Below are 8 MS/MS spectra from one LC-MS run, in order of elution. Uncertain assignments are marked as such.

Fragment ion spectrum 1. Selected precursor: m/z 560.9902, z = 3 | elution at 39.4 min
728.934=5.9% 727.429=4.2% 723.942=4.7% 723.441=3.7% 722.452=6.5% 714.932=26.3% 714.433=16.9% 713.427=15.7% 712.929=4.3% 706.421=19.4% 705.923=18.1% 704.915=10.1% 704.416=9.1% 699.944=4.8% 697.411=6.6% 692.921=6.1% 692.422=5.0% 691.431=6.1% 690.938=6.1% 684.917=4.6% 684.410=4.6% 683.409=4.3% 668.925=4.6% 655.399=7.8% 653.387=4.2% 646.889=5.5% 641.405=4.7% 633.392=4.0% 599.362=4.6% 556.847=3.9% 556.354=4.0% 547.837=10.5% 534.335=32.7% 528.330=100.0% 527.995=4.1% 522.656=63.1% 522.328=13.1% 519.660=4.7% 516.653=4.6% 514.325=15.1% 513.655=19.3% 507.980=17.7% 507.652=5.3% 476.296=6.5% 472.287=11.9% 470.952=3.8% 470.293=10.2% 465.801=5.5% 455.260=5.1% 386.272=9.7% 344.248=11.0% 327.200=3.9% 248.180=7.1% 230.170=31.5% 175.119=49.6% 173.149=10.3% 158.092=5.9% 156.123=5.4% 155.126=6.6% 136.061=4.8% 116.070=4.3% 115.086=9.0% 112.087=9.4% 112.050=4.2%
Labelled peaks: 175.119 (y1 +R), 472.287 (y4 +PTV), 465.801 (y6^2 +TK[+229.1629]), 386.272 (b1 +[+229.1629]-R), 158.092 (y1-17), 455.260 (y4-17), 599.362 (y9-98^2), 470.293 (b2-17), 653.387 (b4-98), 327.200 (b4-98^2), 556.354 (b6-98^2), 655.399 (b8-98^2), 528.330 (precursor-98^3), 112.087 (R-17 immonium), 230.170 (tag ion)
Proposed peptide: [+229.1629]-RTPS[+79.9663]TK[+229.1629]PTVR - 0.75 / [+229.1629]-RT[+79.9663]PSTK[+229.1629]PTVR - 0.25
Positional isomers that this scan does not fully resolve.

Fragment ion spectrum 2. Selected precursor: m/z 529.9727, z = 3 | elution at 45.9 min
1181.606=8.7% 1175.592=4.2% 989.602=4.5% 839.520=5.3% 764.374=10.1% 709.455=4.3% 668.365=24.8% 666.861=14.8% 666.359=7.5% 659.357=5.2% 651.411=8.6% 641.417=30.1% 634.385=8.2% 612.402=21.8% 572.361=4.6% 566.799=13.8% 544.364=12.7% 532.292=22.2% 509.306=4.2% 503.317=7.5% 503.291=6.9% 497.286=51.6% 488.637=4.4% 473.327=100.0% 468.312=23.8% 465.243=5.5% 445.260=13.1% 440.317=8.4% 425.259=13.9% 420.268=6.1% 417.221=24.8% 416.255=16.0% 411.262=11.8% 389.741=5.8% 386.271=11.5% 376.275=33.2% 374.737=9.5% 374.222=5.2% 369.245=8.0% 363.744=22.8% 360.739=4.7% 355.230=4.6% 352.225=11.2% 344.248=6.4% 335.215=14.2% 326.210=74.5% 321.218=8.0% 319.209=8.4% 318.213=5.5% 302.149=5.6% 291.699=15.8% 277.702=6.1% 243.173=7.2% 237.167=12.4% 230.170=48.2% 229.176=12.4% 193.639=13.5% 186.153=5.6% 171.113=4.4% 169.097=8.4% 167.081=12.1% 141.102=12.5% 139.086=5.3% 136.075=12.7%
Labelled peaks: 376.275 (y1 +K[+229.1629]), 473.327 (y2 +P), 237.167 (y2^2), 544.364 (y3 +A), 641.417 (y4 +P), 839.520 (y6 +PT), 386.271 (b1 +[+229.1629]-R), 193.639 (b1^2), 243.173 (b2^2 +V), 291.699 (b3^2 +P), 468.312 (b2-17), 651.411 (b4-98), 326.210 (b4-98^2), 374.737 (b5-98^2), 425.259 (b6-98^2), 465.243 (b6-18^2), 509.306 (b8-98^2), 141.102 (int. PA-28), 169.097 (int. PA), 230.170 (tag ion)
Proposed peptide: [+229.1629]-RVPS[+79.9663]PTPAPK[+229.1629] - 0.99
Precursor error: +0.7 ppm

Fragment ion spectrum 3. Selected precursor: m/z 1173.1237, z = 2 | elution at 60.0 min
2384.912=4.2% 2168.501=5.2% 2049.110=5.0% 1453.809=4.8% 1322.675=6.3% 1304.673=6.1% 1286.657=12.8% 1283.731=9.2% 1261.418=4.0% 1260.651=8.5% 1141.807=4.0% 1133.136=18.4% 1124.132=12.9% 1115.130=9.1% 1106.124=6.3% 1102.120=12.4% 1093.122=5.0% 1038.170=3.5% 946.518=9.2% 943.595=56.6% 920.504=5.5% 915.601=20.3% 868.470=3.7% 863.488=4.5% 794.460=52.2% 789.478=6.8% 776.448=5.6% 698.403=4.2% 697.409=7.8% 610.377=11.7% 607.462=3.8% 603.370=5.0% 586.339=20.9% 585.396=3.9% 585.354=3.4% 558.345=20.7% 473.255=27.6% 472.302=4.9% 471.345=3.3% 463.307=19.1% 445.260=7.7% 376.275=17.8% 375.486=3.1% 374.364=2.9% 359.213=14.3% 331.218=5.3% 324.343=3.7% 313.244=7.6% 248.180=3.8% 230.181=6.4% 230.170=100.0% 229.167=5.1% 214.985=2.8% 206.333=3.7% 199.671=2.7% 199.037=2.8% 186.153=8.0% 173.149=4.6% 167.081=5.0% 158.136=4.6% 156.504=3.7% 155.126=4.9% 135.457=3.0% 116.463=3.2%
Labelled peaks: 376.275 (y1 +K[+229.1629]), 463.307 (y2 +S), 610.377 (y3 +F), 697.409 (y4 +S), 794.460 (y5 +P), 359.213 (b1 +[+229.1629]-E), 473.255 (b2 +N), 586.339 (b3 +I), 943.595 (b4 +K[+229.1629]), 1283.731 (b7 +PNE), 776.448 (y5-18), 863.488 (y6-98), 1304.673 (y10-98), 1453.809 (b9-98), 331.218 (a1), 445.260 (a2), 558.345 (a3), 915.601 (a4), 1124.132 (precursor-98^2), 698.403 (int. K[+229.1629]PNE), 230.170 (tag ion)
Proposed peptide: [+229.1629]-ENIK[+229.1629]PNETS[+79.9663]PSFSK[+229.1629] - 0.98
Precursor error: +1.9 ppm

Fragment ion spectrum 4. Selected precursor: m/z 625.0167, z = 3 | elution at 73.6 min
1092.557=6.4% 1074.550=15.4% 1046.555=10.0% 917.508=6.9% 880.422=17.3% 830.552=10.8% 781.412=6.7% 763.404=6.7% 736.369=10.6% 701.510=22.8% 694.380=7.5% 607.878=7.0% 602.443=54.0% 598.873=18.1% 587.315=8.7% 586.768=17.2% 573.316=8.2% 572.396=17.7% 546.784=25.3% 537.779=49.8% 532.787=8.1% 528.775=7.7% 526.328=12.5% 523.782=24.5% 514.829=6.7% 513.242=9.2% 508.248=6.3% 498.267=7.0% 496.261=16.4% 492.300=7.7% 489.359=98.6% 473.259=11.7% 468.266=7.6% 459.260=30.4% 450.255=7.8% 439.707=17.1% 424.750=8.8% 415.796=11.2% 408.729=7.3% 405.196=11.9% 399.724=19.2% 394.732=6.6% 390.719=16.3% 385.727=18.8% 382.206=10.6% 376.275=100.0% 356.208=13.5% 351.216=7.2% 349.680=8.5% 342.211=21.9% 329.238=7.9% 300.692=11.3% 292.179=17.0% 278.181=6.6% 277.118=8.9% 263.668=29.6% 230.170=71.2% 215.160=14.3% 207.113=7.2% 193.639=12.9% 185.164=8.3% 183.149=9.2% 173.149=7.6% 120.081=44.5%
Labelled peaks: 376.275 (y1 +K[+229.1629]), 489.359 (y2 +L), 602.443 (y3 +I), 701.510 (y4 +V), 830.552 (y5 +E), 193.639 (b1^2 +[+229.1629]-R), 405.196 (b5^2), 586.768 (b8^2 +SFE), 526.328 (b3-98), 263.668 (b3-98^2), 292.179 (b4-98^2), 356.208 (b5-98^2), 399.724 (b6-98^2), 439.707 (b6-18^2), 473.259 (b7-98^2), 513.242 (b7-18^2), 1074.550 (b8-98), 537.779 (b8-98^2), 587.315 (b9-98^2), 277.118 (int. FE), 120.081 (F immonium), 230.170 (tag ion)
Proposed peptide: [+229.1629]-RAS[+79.9663]GQSFEVILK[+229.1629] - 0.99
Precursor error: +0.4 ppm

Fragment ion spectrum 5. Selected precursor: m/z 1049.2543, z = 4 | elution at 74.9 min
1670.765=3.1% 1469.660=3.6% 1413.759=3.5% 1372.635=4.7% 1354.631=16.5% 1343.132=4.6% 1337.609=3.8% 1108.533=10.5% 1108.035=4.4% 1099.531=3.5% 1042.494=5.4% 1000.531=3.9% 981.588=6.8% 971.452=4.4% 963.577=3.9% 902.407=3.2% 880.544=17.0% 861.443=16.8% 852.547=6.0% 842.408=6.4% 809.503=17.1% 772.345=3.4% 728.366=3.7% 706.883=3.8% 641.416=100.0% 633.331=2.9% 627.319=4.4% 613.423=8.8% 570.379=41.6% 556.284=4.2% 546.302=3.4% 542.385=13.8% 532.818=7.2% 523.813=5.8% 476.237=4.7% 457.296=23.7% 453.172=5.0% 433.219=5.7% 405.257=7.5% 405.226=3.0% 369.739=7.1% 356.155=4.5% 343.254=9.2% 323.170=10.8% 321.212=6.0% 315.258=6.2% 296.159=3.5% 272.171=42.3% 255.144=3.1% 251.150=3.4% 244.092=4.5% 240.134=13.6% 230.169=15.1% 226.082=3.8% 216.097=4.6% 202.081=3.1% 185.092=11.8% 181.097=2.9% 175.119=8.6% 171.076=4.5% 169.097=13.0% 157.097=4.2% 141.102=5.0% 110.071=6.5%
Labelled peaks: 175.119 (y1 +R), 272.171 (y2 +P), 343.254 (b1 +[+229.1629]-L), 457.296 (b2 +N), 570.379 (b3 +L), 641.416 (b4 +A), 809.503 (b6 +PA), 880.544 (b7 +A), 981.588 (b8 +T), 255.144 (y2-17), 556.284 (y5-98), 627.319 (y6-98), 728.366 (y7-98), 842.408 (y8-98), 971.452 (y9-98), 1042.494 (y10-98), 1354.631 (y13-98), 1469.660 (y14-98), 1108.035 (y21-98^2), 963.577 (b8-18), 315.258 (a1), 542.385 (a3), 613.423 (a4), 852.547 (a7), 141.102 (int. AP-28), 157.097 (int. PS-28), 169.097 (int. AP), 185.092 (int. PS), 202.081 (int. SN), 216.097 (int. TN), 226.082 (int. NE-18), 240.134 (int. APA), 244.092 (int. NE), 251.150 (int. HL), 296.159 (int. PPT), 356.155 (int. PSGN), 433.219 (int. PPTH), 546.302 (int. PPTHL), 633.331 (int. PPTHLS), 110.071 (H immonium), 230.169 (tag ion), 1108.533 (y21-98^2 isotope)
Proposed peptide: [+229.1629]-LNLAPAATTSNEPSGNNPPTHLSLDPTNAENTASQS[+79.9663]PR - 0.85 / [+229.1629]-LNLAPAATTSNEPSGNNPPTHLSLDPTNAENTAS[+79.9663]QSPR - 0.05
Positional isomers that this scan does not fully resolve.
Precursor error: +0.4 ppm

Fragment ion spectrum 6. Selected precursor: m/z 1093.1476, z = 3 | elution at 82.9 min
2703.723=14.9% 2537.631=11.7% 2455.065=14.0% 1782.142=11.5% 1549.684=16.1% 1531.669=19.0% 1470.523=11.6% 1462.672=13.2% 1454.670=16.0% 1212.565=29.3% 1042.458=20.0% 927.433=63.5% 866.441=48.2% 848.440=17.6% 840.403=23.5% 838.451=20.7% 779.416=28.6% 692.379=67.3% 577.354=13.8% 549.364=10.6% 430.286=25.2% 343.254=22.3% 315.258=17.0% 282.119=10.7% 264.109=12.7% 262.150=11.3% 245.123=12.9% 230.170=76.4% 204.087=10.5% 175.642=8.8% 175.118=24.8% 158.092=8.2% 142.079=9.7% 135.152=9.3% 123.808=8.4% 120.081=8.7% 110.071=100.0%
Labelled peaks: 175.118 (y1 +R), 262.150 (y2 +S), 840.403 (y7), 927.433 (y8 +S), 1042.458 (y9 +D), 1212.565 (y11 +GL), 1462.672 (y13 +SY), 1549.684 (y14 +S), 343.254 (b1 +[+229.1629]-L), 430.286 (b2 +S), 577.354 (b3 +F), 692.379 (b4 +D), 779.416 (b5 +S), 866.441 (b6 +S), 158.092 (y1-17), 245.123 (y2-17), 1531.669 (y14-18), 848.440 (b6-18), 315.258 (a1), 549.364 (a3), 838.451 (a6), 264.109 (int. GHS-18), 282.119 (int. GHS), 110.071 (H immonium), 120.081 (F immonium), 230.170 (tag ion)
Proposed peptide: [+229.1629]-LSFDSSPTS[+79.9663]STDGHSSYGLDSGFC[+57.0215]TISR - 0.25 / [+229.1629]-LSFDSSPTSS[+79.9663]TDGHSSYGLDSGFC[+57.0215]TISR - 0.25 / [+229.1629]-LSFDSSPTSST[+79.9663]DGHSSYGLDSGFC[+57.0215]TISR - 0.15 / [+229.1629]-LSFDSSPTSSTDGHS[+79.9663]SYGLDSGFC[+57.0215]TISR - 0.15
Positional isomers that this scan does not fully resolve.

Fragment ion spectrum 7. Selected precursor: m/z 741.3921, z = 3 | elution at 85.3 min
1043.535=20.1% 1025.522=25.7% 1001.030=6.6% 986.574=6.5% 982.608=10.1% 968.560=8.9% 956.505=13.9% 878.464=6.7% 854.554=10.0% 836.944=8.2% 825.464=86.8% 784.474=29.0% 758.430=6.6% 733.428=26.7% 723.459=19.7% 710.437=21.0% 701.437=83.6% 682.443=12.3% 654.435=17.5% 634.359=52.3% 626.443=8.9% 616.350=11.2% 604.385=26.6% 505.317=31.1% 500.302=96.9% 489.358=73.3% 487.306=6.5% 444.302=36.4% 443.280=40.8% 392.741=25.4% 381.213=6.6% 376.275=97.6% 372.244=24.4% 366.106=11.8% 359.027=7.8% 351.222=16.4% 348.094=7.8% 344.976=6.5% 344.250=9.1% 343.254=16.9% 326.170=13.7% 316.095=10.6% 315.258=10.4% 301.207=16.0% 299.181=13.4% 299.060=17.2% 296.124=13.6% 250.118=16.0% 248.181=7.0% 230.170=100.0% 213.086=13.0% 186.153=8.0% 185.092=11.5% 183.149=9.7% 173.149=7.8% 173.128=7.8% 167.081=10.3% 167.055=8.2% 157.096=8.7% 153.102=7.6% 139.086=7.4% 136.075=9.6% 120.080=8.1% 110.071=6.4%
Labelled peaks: 376.275 (y1 +K[+229.1629]), 489.358 (y2 +I), 604.385 (y3 +D), 701.437 (y4 +P), 351.222 (y4^2), 301.207 (b1 +[+229.1629]-A), 372.244 (b2 +A), 443.280 (b3 +A), 500.302 (b4 +G), 710.437 (b6 +PL), 825.464 (b7 +D), 956.505 (b8 +M), 1043.535 (b9 +S), 784.474 (y5-98), 392.741 (y5-98^2), 968.560 (y7-98), 1025.522 (b9-18), 344.250 (a2), 682.443 (a6), 157.096 (int. PS-28), 167.081 (int. PS-18), 185.092 (int. PS), 213.086 (int. PD), 326.170 (int. PLD), 348.094 (int. PST[+79.9663]-18), 366.106 (int. PST[+79.9663]), 230.170 (tag ion)
Proposed peptide: [+229.1629]-AAAGPLDMSLPST[+79.9663]PDIK[+229.1629] - 0.95
Precursor error: +3.3 ppm

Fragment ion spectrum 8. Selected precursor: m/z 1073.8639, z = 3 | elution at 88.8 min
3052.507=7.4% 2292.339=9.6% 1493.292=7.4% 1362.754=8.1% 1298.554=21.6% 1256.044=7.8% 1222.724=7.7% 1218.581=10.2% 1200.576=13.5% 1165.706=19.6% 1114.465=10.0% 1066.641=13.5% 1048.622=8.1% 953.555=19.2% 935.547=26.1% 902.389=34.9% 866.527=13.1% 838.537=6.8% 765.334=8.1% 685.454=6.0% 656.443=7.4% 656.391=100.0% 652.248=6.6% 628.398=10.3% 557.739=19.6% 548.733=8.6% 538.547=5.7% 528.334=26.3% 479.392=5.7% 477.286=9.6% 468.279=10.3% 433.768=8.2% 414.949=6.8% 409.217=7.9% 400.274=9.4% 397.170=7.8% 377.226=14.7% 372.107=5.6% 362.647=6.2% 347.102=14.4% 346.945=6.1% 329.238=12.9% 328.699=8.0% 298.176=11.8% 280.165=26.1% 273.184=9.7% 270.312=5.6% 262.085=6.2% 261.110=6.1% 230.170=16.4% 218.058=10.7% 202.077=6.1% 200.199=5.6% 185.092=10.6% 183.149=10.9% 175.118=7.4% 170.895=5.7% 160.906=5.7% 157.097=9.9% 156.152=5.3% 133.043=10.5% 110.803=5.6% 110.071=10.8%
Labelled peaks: 175.118 (y1 +R), 409.217 (y3 +SF), 652.248 (y4 +Y[+79.9663]), 765.334 (y5 +L), 902.389 (y6 +H), 1114.465 (y8 +PD), 557.739 (y8^2), 1298.554 (y10 +PS), 329.238 (b1 +[+229.1629]-V), 400.274 (b2 +A), 528.334 (b3 +Q), 656.391 (b4 +Q), 866.527 (b6 +PL), 953.555 (b7 +S), 1066.641 (b8 +L), 1165.706 (b9 +V), 1222.724 (b10 +G), 548.733 (y8-18^2), 935.547 (b7-18), 1048.622 (b8-18), 628.398 (a4), 838.537 (a6), 157.097 (int. VG), 185.092 (int. PS), 218.058 (int. GC[+57.0215]), 280.165 (int. PLS-18), 298.176 (int. PLS), 347.102 (int. GC[+57.0215]E), 397.170 (int. PDPS), 110.071 (H immonium), 133.043 (C(cam) immonium), 230.170 (tag ion)
Proposed peptide: [+229.1629]-VAQQPLSLVGC[+57.0215]EVVPDPSPDHLY[+79.9663]SFR - 0.90 / [+229.1629]-VAQQPLSLVGC[+57.0215]EVVPDPSPDHLYS[+79.9663]FR - 0.05
Positional isomers that this scan does not fully resolve.
Precursor error: +0.8 ppm

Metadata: Sample organism: Homo sapiens. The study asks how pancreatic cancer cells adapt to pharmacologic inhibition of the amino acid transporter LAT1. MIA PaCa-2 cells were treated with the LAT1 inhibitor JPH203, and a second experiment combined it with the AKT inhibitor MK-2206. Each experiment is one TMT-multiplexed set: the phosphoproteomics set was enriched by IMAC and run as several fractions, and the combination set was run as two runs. The peptides result from digestion with trypsin. Instrument = Q Exactive.